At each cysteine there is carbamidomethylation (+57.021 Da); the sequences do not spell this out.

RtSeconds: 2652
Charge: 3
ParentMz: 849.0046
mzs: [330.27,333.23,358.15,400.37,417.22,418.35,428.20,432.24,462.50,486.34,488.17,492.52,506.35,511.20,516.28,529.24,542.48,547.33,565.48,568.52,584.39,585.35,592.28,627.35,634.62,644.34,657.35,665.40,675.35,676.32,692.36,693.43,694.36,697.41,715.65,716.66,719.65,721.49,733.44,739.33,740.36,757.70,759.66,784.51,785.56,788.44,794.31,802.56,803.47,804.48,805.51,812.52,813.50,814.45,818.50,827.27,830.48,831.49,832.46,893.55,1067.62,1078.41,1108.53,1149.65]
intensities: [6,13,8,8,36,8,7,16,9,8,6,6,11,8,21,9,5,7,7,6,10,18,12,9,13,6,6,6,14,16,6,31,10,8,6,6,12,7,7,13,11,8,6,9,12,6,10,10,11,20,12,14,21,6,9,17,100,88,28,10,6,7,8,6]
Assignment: ASSSDCGEGQECQAGQCVTASAER 90%
Molecular formula: C94H153N33O44S3 | Error: +0.3 ppm | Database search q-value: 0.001 | Protein: OmpA family protein (MXAN_5152, Q1D218) | Position in protein: 119-142 | Organism: Myxococcus xanthus | Observed mass: 2543.992 Da | Termini: one end was not made by the enzyme
Labelled peaks: 733.44 is y7 | 893.55 is y8 | 511.20 is y9++ | 1078.41 is y10 | 1149.65 is y11 | 719.65 is y13++ | 333.23 is b4 | 665.40 is b7 | 794.31 is b8 | 1108.53 is b11 | 634.62 is b12++ | 827.27 is b16++ | 516.28 is y5-NH3

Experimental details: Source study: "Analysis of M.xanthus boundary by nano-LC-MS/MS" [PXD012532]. Sample from Myxococcus xanthus DK 1622. Recorded for this sample: strain: DK1622; material: colony cells from interaction zone; medium: CTT agar (1.5%); pairing: wild type with wild type (non-boundary); genotype: wild type. Protease for the digest: trypsin. Instrument: LTQ Orbitrap Velos (fragmentation by CID). MS2 resolution: low (0.5 m/z tolerance).